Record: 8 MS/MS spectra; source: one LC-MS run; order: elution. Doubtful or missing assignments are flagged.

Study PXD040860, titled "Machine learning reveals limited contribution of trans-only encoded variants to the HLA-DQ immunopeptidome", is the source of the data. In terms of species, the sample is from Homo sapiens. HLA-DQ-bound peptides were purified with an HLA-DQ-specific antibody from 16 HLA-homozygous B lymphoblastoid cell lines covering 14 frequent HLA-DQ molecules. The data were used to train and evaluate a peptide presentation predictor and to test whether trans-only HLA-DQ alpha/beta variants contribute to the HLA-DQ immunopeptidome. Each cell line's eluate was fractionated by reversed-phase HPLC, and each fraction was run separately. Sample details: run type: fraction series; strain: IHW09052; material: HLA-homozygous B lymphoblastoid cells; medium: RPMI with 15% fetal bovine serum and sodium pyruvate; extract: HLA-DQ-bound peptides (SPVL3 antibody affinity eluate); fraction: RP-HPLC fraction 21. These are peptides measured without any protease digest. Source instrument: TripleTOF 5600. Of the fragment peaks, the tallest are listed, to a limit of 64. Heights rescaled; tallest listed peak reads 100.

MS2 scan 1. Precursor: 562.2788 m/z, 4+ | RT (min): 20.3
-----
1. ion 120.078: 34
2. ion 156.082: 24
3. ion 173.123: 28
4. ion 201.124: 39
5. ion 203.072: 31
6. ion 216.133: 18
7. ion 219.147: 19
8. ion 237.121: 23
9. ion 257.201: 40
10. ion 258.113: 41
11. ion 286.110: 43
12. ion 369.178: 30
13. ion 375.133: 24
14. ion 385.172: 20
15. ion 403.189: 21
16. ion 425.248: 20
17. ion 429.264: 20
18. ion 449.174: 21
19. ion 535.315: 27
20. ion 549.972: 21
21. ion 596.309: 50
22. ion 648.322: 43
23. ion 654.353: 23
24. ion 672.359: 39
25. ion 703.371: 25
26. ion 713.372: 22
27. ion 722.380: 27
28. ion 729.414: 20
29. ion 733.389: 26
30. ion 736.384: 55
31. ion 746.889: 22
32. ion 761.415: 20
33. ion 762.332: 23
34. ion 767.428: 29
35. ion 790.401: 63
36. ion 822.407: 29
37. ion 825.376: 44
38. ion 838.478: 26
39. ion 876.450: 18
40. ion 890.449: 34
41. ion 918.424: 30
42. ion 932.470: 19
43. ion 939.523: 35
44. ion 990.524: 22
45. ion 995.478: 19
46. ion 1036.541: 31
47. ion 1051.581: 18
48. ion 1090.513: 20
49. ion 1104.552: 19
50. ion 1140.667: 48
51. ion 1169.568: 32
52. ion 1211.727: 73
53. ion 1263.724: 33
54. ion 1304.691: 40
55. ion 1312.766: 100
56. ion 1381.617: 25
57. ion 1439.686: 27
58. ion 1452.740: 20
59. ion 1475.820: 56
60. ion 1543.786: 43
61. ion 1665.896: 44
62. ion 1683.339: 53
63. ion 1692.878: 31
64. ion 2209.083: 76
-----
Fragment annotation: y6 (762.33) | y7 +K (890.45) | y10^2+ +TLS (596.31) | y11 +L (1304.69) | y12^2+ +T (703.37) | y13^2+ +S (746.89) | y14^2+ +S (790.40) | y15 +L (1692.88) | y17^3+ +YS (648.32) | b4-18 (449.17)
Interpretation: DSTYSLSSTLTLSKADYEKH (prob. 90%)
Molecular formula: C97H152N24O37; Theoretical neutral mass: 2245.0750 Da

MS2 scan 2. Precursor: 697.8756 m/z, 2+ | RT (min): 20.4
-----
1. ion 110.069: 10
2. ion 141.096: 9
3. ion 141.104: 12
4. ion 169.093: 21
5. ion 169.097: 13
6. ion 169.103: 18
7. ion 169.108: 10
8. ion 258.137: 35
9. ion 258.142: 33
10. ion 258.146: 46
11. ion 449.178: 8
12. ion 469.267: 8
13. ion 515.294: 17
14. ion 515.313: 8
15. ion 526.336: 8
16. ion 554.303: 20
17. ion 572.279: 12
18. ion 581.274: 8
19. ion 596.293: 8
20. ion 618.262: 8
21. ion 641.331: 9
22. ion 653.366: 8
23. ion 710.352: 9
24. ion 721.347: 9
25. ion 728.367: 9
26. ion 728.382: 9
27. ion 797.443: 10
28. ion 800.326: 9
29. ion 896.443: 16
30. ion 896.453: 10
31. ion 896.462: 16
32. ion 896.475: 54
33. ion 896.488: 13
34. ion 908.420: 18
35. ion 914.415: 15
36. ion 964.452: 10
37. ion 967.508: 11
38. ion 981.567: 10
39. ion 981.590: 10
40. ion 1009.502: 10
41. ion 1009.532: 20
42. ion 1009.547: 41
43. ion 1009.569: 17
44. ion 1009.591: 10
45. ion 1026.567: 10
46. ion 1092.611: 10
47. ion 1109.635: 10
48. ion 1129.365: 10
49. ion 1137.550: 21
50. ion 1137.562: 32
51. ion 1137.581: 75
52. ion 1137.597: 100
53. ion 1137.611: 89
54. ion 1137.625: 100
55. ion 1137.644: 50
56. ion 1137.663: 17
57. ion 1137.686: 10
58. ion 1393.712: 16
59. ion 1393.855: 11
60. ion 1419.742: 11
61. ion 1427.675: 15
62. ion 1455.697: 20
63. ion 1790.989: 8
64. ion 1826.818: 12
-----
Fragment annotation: y3 +PAA (258.15) | b5 (554.30) | b6 +S (641.33) | b7 +S (728.37) | b9 +PA (896.46) | b10 +L (1009.55) | b11 +Q (1137.61) | b7-18 (710.35) | imm H (110.07)
Interpretation: GVLFHSSPALQPAA (prob. 90%)
Molecular formula: C64H99N17O18; Theoretical neutral mass: 1393.7354 Da; Protein match: Mannosyl-oligosaccharide 1,2-alpha-mannosidase IA (MAN1A1, P33908)

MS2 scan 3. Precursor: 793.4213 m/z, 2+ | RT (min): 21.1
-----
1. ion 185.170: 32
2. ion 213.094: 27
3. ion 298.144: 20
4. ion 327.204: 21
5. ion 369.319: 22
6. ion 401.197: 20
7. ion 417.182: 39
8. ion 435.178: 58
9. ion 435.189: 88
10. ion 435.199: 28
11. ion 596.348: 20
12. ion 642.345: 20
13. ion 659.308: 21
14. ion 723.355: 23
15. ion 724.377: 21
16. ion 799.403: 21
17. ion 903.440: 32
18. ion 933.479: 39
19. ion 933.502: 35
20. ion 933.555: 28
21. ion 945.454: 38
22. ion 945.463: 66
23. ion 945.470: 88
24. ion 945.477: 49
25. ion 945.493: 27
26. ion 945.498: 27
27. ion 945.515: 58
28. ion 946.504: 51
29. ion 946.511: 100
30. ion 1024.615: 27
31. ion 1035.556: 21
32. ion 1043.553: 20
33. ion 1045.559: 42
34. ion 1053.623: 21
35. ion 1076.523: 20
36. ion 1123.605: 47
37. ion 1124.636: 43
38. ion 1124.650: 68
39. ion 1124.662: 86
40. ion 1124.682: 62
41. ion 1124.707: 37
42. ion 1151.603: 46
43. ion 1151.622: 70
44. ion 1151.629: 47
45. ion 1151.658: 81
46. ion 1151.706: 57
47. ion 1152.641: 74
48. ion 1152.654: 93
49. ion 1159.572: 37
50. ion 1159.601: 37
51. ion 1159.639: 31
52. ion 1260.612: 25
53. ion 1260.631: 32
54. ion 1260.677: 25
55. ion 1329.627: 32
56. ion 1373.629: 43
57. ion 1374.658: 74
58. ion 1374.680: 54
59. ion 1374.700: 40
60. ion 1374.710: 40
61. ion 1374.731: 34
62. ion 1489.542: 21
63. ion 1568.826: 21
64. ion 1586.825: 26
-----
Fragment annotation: y4 (435.19) | y9 (945.48) | b3 +IVN (327.20) | b11 (1151.66) | y4-18 (417.18) | b10-17 (1035.56) | b11 isotope (1152.65)
Interpretation: IVNTNVPRASVPDGF (prob. 60%); or something else (prob. 40%)

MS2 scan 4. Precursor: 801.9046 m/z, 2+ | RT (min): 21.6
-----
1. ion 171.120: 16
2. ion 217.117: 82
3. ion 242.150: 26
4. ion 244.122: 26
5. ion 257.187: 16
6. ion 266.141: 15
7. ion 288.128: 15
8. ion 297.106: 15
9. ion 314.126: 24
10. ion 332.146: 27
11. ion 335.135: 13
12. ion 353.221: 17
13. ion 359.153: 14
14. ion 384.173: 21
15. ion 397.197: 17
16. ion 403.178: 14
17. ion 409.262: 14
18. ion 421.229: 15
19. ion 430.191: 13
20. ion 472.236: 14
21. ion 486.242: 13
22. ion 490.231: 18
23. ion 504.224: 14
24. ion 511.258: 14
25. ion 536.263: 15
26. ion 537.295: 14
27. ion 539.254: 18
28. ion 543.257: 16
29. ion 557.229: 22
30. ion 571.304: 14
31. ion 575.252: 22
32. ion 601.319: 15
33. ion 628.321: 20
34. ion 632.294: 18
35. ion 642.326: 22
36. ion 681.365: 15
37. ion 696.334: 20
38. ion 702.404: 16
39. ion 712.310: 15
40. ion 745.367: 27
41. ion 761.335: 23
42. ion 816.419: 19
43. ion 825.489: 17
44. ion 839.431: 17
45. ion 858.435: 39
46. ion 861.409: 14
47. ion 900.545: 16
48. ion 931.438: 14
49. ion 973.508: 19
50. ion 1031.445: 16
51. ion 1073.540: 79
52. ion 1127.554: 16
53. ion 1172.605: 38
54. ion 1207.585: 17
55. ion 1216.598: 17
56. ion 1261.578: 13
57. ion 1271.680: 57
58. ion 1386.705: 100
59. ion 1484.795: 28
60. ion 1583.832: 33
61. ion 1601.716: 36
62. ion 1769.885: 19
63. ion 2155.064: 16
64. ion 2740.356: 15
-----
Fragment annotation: y2 +PT (217.12) | y3 +D (332.15) | b3 +AVA (242.15) | b8 (745.37) | b11 +AKE (1073.54) | b12 +V (1172.61) | b13 +V (1271.68) | b14 +D (1386.71) | y8-17^2+ (421.23) | b6-18 (511.26)
Interpretation: AVAATDCIAKEVVDPT (prob. 90%)
Molecular formula: C68H115N17O25S; Theoretical neutral mass: 1601.7971 Da; Protein match: Alpha-2-HS-glycoprotein (AHSG, P12763)

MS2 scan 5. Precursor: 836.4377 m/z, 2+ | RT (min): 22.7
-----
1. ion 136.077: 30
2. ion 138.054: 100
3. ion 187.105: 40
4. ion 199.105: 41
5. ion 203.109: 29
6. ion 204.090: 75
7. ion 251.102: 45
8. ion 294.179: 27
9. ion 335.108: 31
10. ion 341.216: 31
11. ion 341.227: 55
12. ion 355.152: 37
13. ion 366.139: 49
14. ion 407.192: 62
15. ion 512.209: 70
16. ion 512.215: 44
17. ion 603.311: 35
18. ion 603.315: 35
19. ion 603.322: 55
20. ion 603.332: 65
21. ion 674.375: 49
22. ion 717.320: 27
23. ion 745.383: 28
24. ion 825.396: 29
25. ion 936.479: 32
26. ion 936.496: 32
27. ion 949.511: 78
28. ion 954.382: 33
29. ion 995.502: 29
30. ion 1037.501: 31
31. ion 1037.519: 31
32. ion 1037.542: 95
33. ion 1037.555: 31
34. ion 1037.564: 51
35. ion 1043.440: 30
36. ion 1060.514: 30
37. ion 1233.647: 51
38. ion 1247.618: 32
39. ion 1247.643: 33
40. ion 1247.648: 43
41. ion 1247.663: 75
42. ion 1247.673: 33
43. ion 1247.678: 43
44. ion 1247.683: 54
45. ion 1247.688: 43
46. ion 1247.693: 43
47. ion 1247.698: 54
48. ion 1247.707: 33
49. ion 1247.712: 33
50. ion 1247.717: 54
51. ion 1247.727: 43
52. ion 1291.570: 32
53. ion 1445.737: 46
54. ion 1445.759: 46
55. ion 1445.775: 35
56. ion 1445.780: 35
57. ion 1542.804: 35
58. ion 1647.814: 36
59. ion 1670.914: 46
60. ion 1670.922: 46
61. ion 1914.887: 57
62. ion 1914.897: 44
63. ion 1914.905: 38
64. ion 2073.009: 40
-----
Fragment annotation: y7 (603.32) | y10 +VYA (936.50) | y11 +T (1037.54) | y13 +PL (1247.67) | y15 +PT (1445.78) | y16 +P (1542.80) | b4-18 (407.19) | a2 (199.11) | imm Y (136.08)
Interpretation: EPPTPLTVYAGAGSRVG (prob. 90%)
Molecular formula: C74H118N20O24; Theoretical neutral mass: 1670.8628 Da; Protein match: Lymphocyte activation gene 3 protein (LAG3, P18627)

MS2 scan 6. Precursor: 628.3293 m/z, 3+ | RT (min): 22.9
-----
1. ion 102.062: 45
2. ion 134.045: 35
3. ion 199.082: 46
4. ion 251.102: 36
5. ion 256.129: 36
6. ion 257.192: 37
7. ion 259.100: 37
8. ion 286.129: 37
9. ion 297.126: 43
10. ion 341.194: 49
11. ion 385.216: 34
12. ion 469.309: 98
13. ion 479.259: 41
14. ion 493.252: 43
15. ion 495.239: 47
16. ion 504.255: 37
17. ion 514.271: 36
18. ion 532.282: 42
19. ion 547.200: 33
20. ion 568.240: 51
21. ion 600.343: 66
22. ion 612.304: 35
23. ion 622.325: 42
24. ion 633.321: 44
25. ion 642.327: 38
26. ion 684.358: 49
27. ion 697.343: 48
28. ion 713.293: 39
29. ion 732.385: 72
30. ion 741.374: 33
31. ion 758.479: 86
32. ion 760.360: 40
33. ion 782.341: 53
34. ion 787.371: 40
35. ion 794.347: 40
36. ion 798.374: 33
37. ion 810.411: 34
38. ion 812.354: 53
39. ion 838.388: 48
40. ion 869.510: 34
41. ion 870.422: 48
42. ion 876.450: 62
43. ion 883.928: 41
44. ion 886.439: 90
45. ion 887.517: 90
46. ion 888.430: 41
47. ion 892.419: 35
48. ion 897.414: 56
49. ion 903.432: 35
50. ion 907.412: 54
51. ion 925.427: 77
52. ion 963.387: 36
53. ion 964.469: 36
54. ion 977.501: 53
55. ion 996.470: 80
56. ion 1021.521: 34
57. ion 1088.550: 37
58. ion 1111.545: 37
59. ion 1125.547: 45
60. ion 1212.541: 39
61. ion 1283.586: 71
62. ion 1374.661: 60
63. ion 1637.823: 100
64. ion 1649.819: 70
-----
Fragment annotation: y8 (758.48) | y9 +E (887.52) | b6 (622.33) | b8 +SE (838.39) | b9 +S (925.43) | b10 +A (996.47) | b12 +ES (1212.54) | b13 +A (1283.59) | b18^2+ (876.45) | y9-18 (869.51) | b9-18 (907.41) | b14-18^2+ (697.34)
Interpretation: LPPGQESESAESAKIGGII (prob. 90%)
Molecular formula: C81H135N21O30; Theoretical neutral mass: 1881.9684 Da; Protein match: Interferon alpha/beta receptor 2 (IFNAR2, P48551)

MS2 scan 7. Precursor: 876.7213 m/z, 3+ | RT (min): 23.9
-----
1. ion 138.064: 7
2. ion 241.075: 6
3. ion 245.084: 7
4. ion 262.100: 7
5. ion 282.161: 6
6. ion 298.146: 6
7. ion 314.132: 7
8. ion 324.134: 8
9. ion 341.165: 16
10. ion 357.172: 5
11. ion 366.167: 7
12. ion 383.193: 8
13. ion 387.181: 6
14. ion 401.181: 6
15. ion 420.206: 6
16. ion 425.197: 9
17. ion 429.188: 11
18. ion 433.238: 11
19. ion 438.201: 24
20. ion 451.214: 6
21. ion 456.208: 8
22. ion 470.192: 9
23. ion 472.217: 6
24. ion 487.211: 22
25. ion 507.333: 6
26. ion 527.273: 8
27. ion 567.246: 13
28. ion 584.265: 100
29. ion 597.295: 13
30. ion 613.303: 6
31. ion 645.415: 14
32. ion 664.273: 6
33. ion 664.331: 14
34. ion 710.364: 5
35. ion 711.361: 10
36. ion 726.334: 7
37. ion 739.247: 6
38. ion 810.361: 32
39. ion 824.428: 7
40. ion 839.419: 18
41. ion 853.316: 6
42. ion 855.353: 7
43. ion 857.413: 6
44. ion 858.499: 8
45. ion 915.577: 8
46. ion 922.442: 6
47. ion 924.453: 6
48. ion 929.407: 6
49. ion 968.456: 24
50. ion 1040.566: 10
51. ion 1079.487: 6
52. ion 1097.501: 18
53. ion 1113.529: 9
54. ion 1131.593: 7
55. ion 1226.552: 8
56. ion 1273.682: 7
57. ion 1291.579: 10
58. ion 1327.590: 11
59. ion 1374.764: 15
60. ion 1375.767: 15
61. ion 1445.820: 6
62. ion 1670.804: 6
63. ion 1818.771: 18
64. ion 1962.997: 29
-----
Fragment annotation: y2 +DQ (262.10) | y4 +PQ (487.21) | y5 +P (584.27) | y7 +PE (810.36) | b6 (710.36) | b7 +E (839.42) | b8 +E (968.46) | b9 +E (1097.50) | b10 +E (1226.55) | b11 +T (1327.59) | b15 (1818.77) | y4-17 (470.19) | y5-17 (567.25) | b9-18 (1079.49) | PIQEEE internal (726.33)
Interpretation: IPIQEEEEEETETNFPEPPQDQ (prob. 90%)
Molecular formula: C112H166N26O47; Theoretical neutral mass: 2627.1399 Da; Protein match: B-lymphocyte antigen CD20 (MS4A1, P11836)

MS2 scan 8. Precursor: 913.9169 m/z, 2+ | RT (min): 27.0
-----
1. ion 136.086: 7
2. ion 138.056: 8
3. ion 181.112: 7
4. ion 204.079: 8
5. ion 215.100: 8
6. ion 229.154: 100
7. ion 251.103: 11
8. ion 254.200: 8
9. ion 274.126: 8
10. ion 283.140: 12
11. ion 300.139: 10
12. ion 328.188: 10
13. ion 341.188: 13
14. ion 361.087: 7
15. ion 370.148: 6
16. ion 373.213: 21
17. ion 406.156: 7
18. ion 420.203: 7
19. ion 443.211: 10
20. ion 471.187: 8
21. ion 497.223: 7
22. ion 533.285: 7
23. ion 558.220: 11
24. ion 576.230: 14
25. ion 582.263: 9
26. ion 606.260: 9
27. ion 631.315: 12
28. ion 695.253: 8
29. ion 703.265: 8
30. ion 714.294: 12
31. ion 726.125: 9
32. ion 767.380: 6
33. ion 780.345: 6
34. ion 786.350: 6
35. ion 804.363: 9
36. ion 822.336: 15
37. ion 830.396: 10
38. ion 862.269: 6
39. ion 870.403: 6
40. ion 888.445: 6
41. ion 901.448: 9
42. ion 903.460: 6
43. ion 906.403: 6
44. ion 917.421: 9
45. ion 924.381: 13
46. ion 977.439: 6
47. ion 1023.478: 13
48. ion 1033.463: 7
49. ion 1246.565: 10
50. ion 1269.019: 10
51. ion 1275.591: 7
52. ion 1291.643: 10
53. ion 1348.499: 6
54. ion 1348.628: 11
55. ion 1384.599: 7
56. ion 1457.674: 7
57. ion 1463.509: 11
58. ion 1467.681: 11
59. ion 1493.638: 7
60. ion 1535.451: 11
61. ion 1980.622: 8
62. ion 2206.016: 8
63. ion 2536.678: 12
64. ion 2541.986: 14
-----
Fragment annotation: y2 +PL (229.15) | y8 (804.36) | y14 (1384.60) | b2 +DV (215.10) | b3 +I (328.19) | b4 +D (443.21) | b7 +YSS (780.35) | b9 +SG (924.38) | b10 +V (1023.48) | y8-18 (786.35) | b15-18 (1493.64)
Interpretation: DVIDYSSSGVSTNDASPL (prob. 90%)
Molecular formula: C76H119N19O33; Theoretical neutral mass: 1825.8218 Da; Protein match: Kinase D-interacting substrate of 220 kDa (KIDINS220, Q9ULH0)